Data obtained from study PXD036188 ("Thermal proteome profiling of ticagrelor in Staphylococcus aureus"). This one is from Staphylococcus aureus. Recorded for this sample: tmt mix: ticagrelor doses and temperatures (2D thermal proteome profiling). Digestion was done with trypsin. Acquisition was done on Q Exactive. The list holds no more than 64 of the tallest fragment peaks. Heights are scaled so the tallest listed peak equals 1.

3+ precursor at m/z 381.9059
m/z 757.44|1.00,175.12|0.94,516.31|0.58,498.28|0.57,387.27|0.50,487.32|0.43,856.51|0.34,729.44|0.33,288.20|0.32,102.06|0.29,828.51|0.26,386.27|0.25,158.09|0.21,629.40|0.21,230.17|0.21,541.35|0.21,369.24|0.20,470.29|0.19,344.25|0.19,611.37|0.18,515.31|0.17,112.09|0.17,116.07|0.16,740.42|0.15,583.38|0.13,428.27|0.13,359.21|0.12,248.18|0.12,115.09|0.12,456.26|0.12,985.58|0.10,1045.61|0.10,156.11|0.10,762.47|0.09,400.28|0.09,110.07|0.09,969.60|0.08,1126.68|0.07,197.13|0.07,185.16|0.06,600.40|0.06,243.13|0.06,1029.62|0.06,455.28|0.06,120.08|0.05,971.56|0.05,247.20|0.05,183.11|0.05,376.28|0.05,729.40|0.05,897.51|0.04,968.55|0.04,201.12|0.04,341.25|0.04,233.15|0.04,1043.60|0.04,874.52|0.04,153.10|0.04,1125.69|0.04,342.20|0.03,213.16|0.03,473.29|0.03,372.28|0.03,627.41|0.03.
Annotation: b4 757.44; y1 175.12; y4 516.31; b2-17 498.28; y3 387.27; a2 487.32; b5 856.51; a4 729.44; y2 288.20; imm E 102.06; a5 828.51; b1 386.27; y1-17 158.09; y5 629.40; whole tag 230.17; b3-17 611.37; b2 515.31; imm R-17 112.09; b4-17 740.42; internal VL-28 185.16; a3 600.40; internal EI 243.13; internal IEVL 455.28; internal IEV 342.20; internal VL 213.16
ID: [TMT6plex]-REIEVLR (prob. 99%)
Formula: C47[13C]4H91N14[15N]O14; Calculated mass: 1142.6974 Da; Error: -1.4 ppm; Share of listed intensity explained: 69%; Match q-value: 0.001